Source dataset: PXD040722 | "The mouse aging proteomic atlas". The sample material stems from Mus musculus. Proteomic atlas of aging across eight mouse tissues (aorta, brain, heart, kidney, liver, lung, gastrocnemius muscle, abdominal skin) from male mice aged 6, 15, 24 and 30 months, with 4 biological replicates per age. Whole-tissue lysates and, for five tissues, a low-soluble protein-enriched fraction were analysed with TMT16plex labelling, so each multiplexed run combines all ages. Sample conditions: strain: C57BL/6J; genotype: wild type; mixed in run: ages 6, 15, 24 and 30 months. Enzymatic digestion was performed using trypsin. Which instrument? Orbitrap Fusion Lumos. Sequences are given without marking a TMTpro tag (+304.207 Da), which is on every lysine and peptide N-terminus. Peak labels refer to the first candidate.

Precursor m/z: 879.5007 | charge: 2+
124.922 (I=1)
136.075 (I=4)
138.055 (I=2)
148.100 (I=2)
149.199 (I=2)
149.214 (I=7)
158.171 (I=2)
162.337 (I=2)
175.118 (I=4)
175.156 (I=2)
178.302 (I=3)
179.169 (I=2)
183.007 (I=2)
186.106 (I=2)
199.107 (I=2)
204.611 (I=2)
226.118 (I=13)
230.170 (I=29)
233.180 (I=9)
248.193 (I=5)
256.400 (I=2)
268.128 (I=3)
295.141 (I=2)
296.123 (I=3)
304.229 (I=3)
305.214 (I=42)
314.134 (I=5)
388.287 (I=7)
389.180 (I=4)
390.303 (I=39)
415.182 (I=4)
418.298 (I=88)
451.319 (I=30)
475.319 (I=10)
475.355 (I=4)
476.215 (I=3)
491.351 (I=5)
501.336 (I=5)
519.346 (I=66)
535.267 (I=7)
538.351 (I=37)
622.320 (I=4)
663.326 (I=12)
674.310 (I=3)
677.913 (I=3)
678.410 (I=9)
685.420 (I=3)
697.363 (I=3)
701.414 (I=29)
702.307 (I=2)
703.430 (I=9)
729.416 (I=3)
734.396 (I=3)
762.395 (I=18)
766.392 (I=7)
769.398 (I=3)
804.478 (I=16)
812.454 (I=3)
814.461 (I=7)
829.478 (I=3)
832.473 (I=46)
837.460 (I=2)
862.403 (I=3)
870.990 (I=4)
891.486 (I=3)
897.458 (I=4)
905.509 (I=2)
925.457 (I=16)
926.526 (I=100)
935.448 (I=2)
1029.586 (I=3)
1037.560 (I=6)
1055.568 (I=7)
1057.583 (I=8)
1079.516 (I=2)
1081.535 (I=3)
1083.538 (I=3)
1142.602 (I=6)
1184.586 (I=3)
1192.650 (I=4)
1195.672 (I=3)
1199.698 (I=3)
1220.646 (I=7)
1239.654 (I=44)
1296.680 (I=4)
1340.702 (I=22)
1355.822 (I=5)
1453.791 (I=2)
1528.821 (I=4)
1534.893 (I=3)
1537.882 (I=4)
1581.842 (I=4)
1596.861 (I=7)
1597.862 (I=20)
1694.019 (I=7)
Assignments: 451.319 -> y1 +K, 538.351 -> y2 +S, 701.414 -> y3 +Y, 829.478 -> y4 +Q, 926.526 -> y5 +P, 1055.568 -> y6 +E, 1142.602 -> y7 +S, 1239.654 -> y8 +P, 1340.702 -> y9 +T, 418.298 -> b1 +I, 519.346 -> b2 +T, 703.430 -> b4 +PS, 832.473 -> b5 +E, 1057.583 -> b7 +PQ, 1220.646 -> b8 +Y, 812.454 -> y4-NH3, 1037.560 -> y6-H2O, 501.336 -> b2-H2O, 685.420 -> b4-H2O, 814.461 -> b5-H2O, 390.303 -> a1, 491.351 -> a2, 804.478 -> a5, 1029.586 -> a7, 1192.650 -> a8, 870.990 -> precursor-NH3^2, 199.107 -> internal TP, 226.118 -> internal PQ, 296.123 -> internal PSE-H2O, 314.134 -> internal PSE, 389.180 -> internal PQY, 415.182 -> internal TPSE, 476.215 -> internal PQYS, 702.307 -> internal PSEPQY, 136.075 -> immonium Y, 305.214 -> intact tag
Best hit: ITPSEPQYSK, 0.99
Elemental formula: C67[13C]14H130N14[15N]4O24 | Monoisotopic mass: 1756.9856 Da | Precursor error: +0.7 ppm | Explained intensity: 70% | Bond coverage: 9 of 9 | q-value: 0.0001 | From protein: Obscurin (Obscn, A2AAJ9) | Protein positions: 7562-7571 | Organism: Mus musculus | Precursor neutral mass: 1756.987 Da | Order taken from the database: none